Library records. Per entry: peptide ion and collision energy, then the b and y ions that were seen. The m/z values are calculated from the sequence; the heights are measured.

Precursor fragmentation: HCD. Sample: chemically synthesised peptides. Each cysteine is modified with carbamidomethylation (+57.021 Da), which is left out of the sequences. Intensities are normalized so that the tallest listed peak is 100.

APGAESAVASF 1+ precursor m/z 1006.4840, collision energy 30
169.097 9 b2
226.119 49 b3
253.118 7 y2
297.156 24 b4
324.155 4 y3
426.198 45 b5
513.230 68 b6
584.267 88 b7
683.336 100 b8
754.373 33 b9
841.405 6 b10
935.447 7 y10

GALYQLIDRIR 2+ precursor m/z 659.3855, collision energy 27
129.066 1 b2
175.119 31 y1
242.150 25 b3
288.203 8 y2
393.253 1 y6²⁺
405.213 13 b4
444.304 100 y3
457.283 5 y7²⁺
515.788 4 b9²⁺
533.272 12 b5
538.814 10 y8²⁺
559.331 3 y4
595.356 8 y9²⁺
646.356 21 b6
672.415 5 y5
759.440 8 b7
785.499 4 y6
874.467 22 b8
913.558 3 y7
1030.568 8 b9
1076.621 2 y8
1143.652 14 b10

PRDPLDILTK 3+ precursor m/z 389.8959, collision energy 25
147.113 30 y1
185.098 24 b3²⁺
233.624 23 b4²⁺
237.668 6 y4²⁺
248.160 41 y2
254.161 9 b2
290.166 10 b5²⁺
295.181 3 y5²⁺
347.680 43 b6²⁺
361.245 47 y3
369.188 39 b3
400.250 8 y7²⁺
404.222 4 b7²⁺
466.241 62 b4
474.329 29 y4
511.287 3 b9²⁺
535.814 3 y9²⁺
579.325 10 b5
589.356 100 y5
694.352 49 b6
702.440 4 y6
799.492 4 y7
807.436 8 b7
920.520 3 b8

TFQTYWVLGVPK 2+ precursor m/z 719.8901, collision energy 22
147.113 5 y1
244.166 100 y2
249.123 35 b2
343.234 10 y3
377.182 25 b3
400.255 30 y4
478.230 15 b4
513.340 20 y5
595.832 60 y10²⁺
612.408 15 y6
641.293 10 b5
669.366 10 y11²⁺
798.487 55 y7
926.441 5 b7
961.551 35 y8
1039.525 10 b8
1062.598 60 y9
1096.546 10 b9
1190.657 50 y10
1195.615 25 b10

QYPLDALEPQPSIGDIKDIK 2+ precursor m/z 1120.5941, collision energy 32
147.113 5 y1
260.197 13 y2
292.129 10 b2
375.224 9 y3
389.182 6 b3
503.319 8 y4
616.403 14 y5
655.869 6 y12²⁺
688.330 6 b6
788.451 15 y7
801.414 7 b7
901.535 6 y8
930.457 6 b8
975.033 28 y18²⁺
1056.565 10 y19²⁺
1085.620 38 y10
1310.731 100 y12
1439.774 15 y13
1552.858 11 y14
1623.895 5 y15
1738.922 6 y16

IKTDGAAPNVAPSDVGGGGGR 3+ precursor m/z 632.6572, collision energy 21
242.186 2 b2
403.205 4 y5
429.707 82 y10²⁺
434.730 6 b9²⁺
460.226 18 y6
465.225 16 y11²⁺
484.264 34 b10²⁺
519.783 48 b11²⁺
559.295 6 y7
568.309 2 b12²⁺
620.307 8 y14²⁺
657.357 6 b7
669.338 6 b14²⁺
674.322 4 y8
718.873 6 b15²⁺
761.354 6 y9
827.893 2 y19²⁺
858.406 100 y10
868.452 8 b9
929.444 8 y11
967.521 8 b10
1038.558 30 b11

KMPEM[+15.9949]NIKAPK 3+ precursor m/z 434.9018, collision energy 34
147.113 24 y1
244.166 100 y2
260.143 14 b2
315.203 34 y3
409.234 4 y7²⁺
443.298 26 y4
473.755 8 y8²⁺
486.238 8 b4
522.281 78 y9²⁺
556.382 6 y5
587.802 8 y10²⁺
670.425 10 y6
747.316 2 b6
817.460 12 y7
860.400 4 b7
946.503 10 y8

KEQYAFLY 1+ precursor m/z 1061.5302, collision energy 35
182.081 13 y1
258.145 66 b2
295.165 20 y2
386.203 91 b3
549.267 39 b4
620.304 92 b5
767.372 100 b6
880.456 61 b7

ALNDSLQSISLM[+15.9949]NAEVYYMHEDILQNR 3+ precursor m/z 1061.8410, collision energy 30
175.119 46 y1
185.128 42 b2
289.162 39 y2
414.198 46 b4
417.220 39 y3
501.230 58 b5
512.762 14 y8²⁺
530.305 41 y4
614.314 17 b6
643.389 69 y5
741.346 37 y11²⁺
742.373 14 b7
758.416 51 y6
790.880 14 y12²⁺
855.401 14 y13²⁺
887.458 66 y7
890.920 12 y14²⁺
947.941 29 y15²⁺
1021.459 19 y16²⁺
1024.517 100 y8
1078.001 14 y17²⁺
1121.517 90 y18²⁺
1155.557 80 y9
1178.059 14 y19²⁺
1221.575 71 y20²⁺
1285.604 49 y21²⁺
1318.621 88 y10
1385.662 14 y23²⁺
1481.684 98 y11
1580.753 32 y12
1709.795 14 y13

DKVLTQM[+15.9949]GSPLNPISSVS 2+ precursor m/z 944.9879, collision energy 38
205.118 41 y2
244.129 53 b2
343.198 66 b3
379.182 9 y4
456.282 94 b4
488.742 16 b9²⁺
537.268 16 b10²⁺
557.329 19 b5
589.319 34 y6
650.832 16 b12²⁺
685.388 22 b6
699.358 19 b13²⁺
832.423 19 b7
889.445 16 b8
976.477 100 b9
1073.530 9 b10
1186.614 31 b11
1300.657 84 b12

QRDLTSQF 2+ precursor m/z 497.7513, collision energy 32
166.086 100 y1
307.666 15 b5²⁺
400.194 18 b3
513.278 37 b4
614.326 65 b5
701.358 55 b6
829.416 49 b7

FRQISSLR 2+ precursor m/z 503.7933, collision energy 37
175.119 100 y1
288.203 5 y2
304.177 26 b2
375.235 11 y3
430.259 12 y7²⁺
432.235 9 b3
462.267 45 y4
545.319 10 b4
575.351 43 y5
632.352 13 b5
703.410 72 y6
719.383 44 b6
832.468 18 b7